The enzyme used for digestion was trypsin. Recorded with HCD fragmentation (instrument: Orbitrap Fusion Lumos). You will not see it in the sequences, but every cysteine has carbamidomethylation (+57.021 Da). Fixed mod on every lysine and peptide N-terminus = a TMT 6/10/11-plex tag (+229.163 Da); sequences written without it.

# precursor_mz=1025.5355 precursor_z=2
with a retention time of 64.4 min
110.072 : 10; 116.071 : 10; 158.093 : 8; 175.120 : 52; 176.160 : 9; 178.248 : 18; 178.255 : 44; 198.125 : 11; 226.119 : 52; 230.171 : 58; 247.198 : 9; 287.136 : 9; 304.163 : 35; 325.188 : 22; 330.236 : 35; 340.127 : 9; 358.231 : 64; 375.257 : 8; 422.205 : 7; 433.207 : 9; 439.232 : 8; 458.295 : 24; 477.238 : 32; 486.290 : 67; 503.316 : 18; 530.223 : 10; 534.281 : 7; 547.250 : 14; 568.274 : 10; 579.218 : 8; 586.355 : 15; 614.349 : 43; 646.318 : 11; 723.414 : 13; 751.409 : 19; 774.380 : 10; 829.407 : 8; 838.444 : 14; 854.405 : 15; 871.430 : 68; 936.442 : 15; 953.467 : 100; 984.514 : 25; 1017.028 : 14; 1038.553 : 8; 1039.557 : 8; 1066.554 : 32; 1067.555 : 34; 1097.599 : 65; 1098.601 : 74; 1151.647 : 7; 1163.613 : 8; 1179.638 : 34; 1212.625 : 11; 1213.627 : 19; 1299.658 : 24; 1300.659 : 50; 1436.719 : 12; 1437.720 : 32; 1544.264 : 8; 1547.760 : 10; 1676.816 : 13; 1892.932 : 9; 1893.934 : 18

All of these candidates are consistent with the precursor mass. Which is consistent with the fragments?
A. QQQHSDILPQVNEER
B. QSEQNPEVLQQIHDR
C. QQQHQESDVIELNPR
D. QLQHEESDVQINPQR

A: QQQHSDILPQVNEER.

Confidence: almost certain, 99%
Explained peaks:
mz,ion
953.467,b6
1098.601,y9 13C
871.430,y7
486.290,b2
1097.599,y9
358.231,b1
230.171,cleaved tag
175.120,y1
226.119,int(PQ)
614.349,b3
330.236,a1
304.163,y2
1067.555,b7 13C
1179.638,b8
1066.554,b7
984.514,y8
1299.658,y11
458.295,a2
325.188,int(PQV)
751.409,b4
854.405,y7-NH3
586.355,a3
936.442,b6-NH3
1017.028,precursor-NH3^2
838.444,b5
547.250,y4
723.414,a4
1436.719,y12
198.125,int(PQ-CO)
646.318,y5
1212.625,y10
530.223,y4-NH3
110.072,imm(H)
774.380,y6
568.274,int(PQVNE)
1547.760,y13-NH3
433.207,y3
287.136,y2-NH3
340.127,int(HSD)
1039.557,a7 13C
158.093,y1-NH3
1038.553,a7
439.232,int(PQVN)
1151.647,a8